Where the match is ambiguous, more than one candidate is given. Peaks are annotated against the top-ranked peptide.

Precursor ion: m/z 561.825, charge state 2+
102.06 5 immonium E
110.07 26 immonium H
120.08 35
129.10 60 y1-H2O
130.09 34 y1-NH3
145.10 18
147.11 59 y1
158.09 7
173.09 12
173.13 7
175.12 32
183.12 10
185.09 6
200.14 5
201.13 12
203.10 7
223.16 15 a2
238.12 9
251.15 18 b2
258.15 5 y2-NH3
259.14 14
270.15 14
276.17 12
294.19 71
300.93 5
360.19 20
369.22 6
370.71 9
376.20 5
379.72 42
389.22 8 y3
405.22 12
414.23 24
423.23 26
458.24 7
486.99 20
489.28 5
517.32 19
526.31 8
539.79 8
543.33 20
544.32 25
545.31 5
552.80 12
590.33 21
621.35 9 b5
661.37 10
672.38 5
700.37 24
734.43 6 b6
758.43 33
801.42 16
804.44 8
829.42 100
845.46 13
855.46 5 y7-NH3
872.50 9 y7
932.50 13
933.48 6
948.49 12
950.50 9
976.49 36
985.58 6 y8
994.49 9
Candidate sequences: {"HLQELINQK": "99%"}
Mods: none
Formula: C49H83N15O15
Matched intensity: 23%
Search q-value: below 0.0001
Neutral mass: 1121.635 Da
Order taken from the database: Q3-L5, N7-Q8
Probable co-eluting peptide: TAERLEEFK/2 at m/z 561.80, with b2 173.09 | y2 294.19 | y3 423.23 | b4 458.24 | b6 700.37 | b7 829.42 | b8 976.49

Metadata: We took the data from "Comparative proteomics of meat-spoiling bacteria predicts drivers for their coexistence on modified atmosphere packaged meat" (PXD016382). Conditions of this sample: material: bacterial cells; medium: meat simulation medium; time: exponential growth phase. For digestion, trypsin was used. Precursors were fragmented using HCD; instrument: Q Exactive HF-X.